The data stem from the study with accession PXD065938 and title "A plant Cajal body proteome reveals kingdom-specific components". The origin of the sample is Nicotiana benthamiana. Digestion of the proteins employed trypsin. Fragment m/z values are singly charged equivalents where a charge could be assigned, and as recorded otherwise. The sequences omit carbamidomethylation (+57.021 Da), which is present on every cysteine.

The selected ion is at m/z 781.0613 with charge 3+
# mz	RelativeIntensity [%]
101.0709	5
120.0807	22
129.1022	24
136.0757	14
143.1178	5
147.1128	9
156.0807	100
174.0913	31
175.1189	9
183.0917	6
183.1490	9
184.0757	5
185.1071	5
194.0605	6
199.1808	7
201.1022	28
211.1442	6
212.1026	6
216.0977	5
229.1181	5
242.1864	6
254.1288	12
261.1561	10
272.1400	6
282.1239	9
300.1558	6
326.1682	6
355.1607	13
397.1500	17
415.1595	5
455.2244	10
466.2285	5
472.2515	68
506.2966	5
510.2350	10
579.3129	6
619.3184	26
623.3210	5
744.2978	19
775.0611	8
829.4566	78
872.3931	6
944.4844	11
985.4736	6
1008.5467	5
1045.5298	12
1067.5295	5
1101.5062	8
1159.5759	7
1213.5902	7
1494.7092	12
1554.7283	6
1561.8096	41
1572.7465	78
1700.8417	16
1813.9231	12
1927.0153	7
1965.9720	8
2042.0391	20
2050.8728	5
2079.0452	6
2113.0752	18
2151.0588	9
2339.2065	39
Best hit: [Acetyl]-WADIIKPGCVNTDPIFPNNK (very likely, 85%) / something unlisted (long shot, 15%)
Modified residues: acetylation on the N-terminus
Calculated mass: 2340.1573 Da
Mass error: +2.1 ppm
Share of listed intensity explained: 59%
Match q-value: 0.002
Measured neutral mass: 2340.162 Da
Stretches of unproven order: P7-V10, P14-I15, P17-N18
Labelled peaks: 1572.7465 y14, 829.4566 y7, 472.2515 y4, 201.1022 a1, 619.3184 y5, 129.1022 y1-H2O, 120.0807 immonium F, 2042.0391 y18, 2113.0752 y19, 397.1500 b3-H2O, 1700.8417 y15, 1045.5298 y9, 1494.7092 b13-H2O, 1813.9231 y16, 944.4844 y8, 261.1561 y2, 455.2244 y4-NH3, 510.2350 b4-H2O, 282.1239 b2-H2O, 183.1490 int(PI-CO), 147.1128 y1, 775.0611 parent-H2O^3+, 1159.5759 y10, 1927.0153 y17, 1554.7283 y14-H2O, 326.1682 int(DPI), 211.1442 int(PI), 242.1864 int(IK), 272.1400 a2, 300.1558 int(ADI), 212.1026 int(PN), 415.1595 b3, 229.1181 int(DI), 623.3210 b5-H2O, 216.0977 int(NT)